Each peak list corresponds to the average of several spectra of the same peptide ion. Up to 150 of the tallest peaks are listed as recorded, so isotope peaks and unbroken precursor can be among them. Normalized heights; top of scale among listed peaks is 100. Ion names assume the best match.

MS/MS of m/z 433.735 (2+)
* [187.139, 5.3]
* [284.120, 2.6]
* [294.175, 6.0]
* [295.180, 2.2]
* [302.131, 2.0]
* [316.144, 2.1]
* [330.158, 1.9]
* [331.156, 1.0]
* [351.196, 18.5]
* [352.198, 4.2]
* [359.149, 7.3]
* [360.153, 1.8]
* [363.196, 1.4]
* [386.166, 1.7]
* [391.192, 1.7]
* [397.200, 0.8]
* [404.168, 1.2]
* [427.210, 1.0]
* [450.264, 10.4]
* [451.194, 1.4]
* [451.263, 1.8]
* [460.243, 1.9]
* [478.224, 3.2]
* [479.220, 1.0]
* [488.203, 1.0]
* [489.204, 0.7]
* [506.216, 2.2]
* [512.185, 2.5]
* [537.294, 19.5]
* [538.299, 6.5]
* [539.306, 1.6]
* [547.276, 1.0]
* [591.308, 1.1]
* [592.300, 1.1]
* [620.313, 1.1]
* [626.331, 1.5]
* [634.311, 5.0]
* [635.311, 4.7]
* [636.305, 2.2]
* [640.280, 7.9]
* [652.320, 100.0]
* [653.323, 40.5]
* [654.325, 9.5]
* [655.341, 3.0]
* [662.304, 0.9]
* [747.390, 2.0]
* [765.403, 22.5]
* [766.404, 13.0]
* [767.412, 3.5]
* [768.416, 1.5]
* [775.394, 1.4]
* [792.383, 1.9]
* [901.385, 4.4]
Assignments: 294.175 (y2 +FK) | 351.196 (y3 +G) | 450.264 (y4 +V) | 537.294 (y5 +S) | 652.320 (y6 +D) | 765.403 (y7 +L) | 330.158 (b3 +TLD) | 634.311 (y6-H2O) | 747.390 (y7-H2O) | 187.139 (a2) | 284.120 (internal-DSV-H2O) | 302.131 (internal-DSV) | 316.144 (internal-LDS) | 359.149 (internal-DSVG) | 391.192 (internal-SVGF) | 295.180 (y2 isotope) | 352.198 (y3 isotope) | 360.153 (internal-DSVG isotope) | 451.263 (y4 isotope) | 538.299 (y5 isotope) | 539.306 (y5 2nd isotope) | 653.323 (y6 isotope) | 654.325 (y6 2nd isotope) | 766.404 (y7 isotope) | 767.412 (y7 2nd isotope) | 768.416 (y7 3rd isotope)
Assignment: TLDSVGFK
ID confidence: 99%
Modified residues: none; Formula: C39H63N9O13; Calculated monoisotopic mass: 865.4545 Da; Share of listed intensity explained: 85%; Cleavages seen: 6 of 7; Source protein: Calcium sensing receptor, chloroplastic (B6TVL4); Protein positions: 314-321; Protein's organism: Zea mays; Residues whose order the peaks leave open: F7-K8

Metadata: Material from Zea mays was analysed. Fragmentation type: CID.